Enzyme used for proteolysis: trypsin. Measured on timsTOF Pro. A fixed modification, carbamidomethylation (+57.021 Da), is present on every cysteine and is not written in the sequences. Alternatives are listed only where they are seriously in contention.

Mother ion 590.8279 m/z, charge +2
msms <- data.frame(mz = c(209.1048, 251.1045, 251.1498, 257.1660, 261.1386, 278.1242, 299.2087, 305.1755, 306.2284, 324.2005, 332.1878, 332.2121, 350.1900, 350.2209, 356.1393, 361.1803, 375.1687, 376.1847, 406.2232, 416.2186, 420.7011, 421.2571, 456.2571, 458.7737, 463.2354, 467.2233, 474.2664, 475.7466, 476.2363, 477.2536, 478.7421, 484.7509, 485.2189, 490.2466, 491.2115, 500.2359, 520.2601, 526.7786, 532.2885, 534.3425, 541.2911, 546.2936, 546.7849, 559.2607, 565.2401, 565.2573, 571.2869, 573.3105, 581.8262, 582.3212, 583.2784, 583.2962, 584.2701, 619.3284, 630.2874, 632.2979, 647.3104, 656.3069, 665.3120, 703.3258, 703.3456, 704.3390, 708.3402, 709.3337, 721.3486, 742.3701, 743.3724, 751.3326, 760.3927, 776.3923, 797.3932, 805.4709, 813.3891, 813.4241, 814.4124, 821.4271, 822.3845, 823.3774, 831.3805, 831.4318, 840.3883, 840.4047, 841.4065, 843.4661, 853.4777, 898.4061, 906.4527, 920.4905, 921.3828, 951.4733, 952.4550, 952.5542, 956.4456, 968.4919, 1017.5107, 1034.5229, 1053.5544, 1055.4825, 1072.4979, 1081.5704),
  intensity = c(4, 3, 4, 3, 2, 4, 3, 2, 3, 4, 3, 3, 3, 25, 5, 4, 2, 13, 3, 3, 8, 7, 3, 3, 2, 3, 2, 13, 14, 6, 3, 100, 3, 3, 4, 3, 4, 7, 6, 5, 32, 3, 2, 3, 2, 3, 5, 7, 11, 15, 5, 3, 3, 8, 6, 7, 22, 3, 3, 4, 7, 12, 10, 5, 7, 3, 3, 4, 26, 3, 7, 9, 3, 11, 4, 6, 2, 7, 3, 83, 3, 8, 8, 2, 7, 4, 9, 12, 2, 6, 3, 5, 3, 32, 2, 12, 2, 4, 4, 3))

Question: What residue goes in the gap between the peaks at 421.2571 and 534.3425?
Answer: The step is 113.0854; leucine or isoleucine (L/I) has residue mass 113.0841 and matches it.

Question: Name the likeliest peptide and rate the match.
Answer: VLHAIRDDGGK
Est. probability: 0.99

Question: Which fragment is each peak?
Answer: HA internal 209.1048, LH internal 251.1498, b3-H2O 332.2121, b3 350.2209, y4 376.1847, y8++ 416.2186, b4 421.2571, AIRD internal 456.2571, y9-H2O++ 475.7466, y9-NH3++ 476.2363, y9++ 484.7509, y5 491.2115, y10-H2O++ 532.2885, b5 534.3425, y10++ 541.2911, precursor-H2O++ 581.8262, precursor-NH3++ 582.3212, y6-NH3 630.2874, y6 647.3104, y7-H2O 742.3701, y7-NH3 743.3724, y7 760.3927, b7 805.4709, y8-H2O 813.4241, y8-NH3 814.4124, y8 831.4318, b8 920.4905, y9-NH3 951.4733, y9 968.4919, b10-NH3 1017.5107, b10 1034.5229, y10 1081.5704

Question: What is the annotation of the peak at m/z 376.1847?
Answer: m/z 376.1847, ion y4, the last 4 residues (DGGK), charge 1+.

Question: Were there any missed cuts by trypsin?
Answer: Missed cleavage count: 1; located after R6.

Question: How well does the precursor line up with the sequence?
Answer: That is an error of +4.4 ppm, since the calculated m/z is 590.8253.

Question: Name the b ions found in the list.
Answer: b3, b4, b5, b7, b8 and b10.